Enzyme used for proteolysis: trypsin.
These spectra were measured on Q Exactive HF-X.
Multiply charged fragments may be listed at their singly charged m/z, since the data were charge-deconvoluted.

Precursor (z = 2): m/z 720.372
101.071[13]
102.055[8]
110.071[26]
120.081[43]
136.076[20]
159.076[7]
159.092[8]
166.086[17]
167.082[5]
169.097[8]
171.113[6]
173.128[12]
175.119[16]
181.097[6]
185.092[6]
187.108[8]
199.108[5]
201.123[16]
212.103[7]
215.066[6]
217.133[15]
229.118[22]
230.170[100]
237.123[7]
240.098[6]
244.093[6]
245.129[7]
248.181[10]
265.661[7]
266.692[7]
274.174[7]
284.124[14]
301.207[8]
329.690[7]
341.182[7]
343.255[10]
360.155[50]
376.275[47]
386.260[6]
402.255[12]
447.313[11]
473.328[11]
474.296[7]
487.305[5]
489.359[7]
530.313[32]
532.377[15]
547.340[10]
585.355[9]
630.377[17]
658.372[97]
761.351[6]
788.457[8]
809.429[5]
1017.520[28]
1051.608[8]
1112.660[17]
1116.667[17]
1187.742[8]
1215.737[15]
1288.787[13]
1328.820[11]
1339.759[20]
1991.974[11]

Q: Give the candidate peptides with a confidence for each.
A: [TMT6plex]-ATQQPFDVSAF (0.99)

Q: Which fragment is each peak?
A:
intact tag 230.170
b4 658.372
internal PFD 360.155
Imm-F 120.081
b3 530.313
b7 1017.520
y1 166.086
a4 630.377
Imm-Q 101.071
b2 402.255
b1 301.207
y2 237.123

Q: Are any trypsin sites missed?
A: There are none.